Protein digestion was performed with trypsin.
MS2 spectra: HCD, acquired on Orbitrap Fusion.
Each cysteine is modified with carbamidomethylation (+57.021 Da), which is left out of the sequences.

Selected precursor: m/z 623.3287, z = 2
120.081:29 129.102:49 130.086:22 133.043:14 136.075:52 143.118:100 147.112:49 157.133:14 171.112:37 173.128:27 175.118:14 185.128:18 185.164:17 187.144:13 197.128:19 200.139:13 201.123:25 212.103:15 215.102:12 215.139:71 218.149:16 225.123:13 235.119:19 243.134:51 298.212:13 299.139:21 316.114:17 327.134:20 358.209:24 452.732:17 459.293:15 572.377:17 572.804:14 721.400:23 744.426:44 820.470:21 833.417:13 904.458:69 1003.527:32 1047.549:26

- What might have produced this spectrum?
  ELVCGDIGAIAK
P(correct): 99%

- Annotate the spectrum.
  129.102 [y1-H2O] | 130.086 [y1-NH3] | 133.043 [Imm-C(cam)] | 143.118 [internal-IG-CO] | 147.112 [y1] | 157.133 [internal-AI-CO] | 171.112 [internal-IG] | 185.128 [internal-AI] | 200.139 [y2-H2O] | 201.123 [y2-NH3] | 215.139 [a2] | 218.149 [y2] | 225.123 [b2-H2O] | 243.134 [b2] | 452.732 [y9++] | 459.293 [y5] | 572.377 [y6] | 744.426 [y8] | 904.458 [y9] | 1003.527 [y10]